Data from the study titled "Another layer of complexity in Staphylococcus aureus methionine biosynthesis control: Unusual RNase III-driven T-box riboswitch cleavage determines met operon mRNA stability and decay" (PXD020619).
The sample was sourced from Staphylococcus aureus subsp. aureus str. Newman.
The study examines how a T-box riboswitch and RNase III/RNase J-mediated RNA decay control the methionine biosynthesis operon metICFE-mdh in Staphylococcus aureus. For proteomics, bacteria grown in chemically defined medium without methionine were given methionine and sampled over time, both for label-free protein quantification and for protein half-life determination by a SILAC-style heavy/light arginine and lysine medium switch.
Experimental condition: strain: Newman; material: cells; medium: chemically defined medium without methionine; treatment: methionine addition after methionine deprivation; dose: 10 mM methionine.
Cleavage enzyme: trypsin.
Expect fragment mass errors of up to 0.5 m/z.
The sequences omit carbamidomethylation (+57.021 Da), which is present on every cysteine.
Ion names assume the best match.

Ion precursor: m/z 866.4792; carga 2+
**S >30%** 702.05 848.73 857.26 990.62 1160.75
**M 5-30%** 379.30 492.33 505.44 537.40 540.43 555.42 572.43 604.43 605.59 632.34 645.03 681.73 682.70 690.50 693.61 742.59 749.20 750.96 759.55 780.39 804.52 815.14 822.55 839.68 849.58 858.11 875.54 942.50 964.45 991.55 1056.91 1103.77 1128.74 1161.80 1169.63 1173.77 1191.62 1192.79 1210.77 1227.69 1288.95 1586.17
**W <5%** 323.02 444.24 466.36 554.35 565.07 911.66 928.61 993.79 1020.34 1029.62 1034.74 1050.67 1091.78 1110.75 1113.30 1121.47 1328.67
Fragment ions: b4 at 444.24, y5 at 505.44, b5-H2O at 554.35, b5-NH3 at 555.42, b5 at 572.43, y6 at 604.43, y13^2+ at 645.03, y14^2+ at 702.05, b7 at 742.59, y15^2+ at 759.55, y8 at 804.52, p-H2O^2+ at 857.26, y9 at 875.54, b9-NH3 at 911.66, b9 at 928.61, y10 at 990.62, y10 iso1 at 991.55, b10 at 1029.62, y11 at 1103.77, b11-H2O at 1110.75, b11 at 1128.74, y12 at 1160.75, y12 iso1 at 1161.80, b12-NH3 at 1210.77, b12 at 1227.69, y13 at 1288.95, b13 at 1328.67
Interpretation: LTDNKGLDATVVTSVAK
Assignment confidence: 0.99
Alternative assignments: none close
Theoretical neutral mass: 1730.9414 Da; Intensity explained: 55%; Protein: Alcohol dehydrogenase (adh, Q99W07); Order not shown by the fragments: L1-T2, S14-K17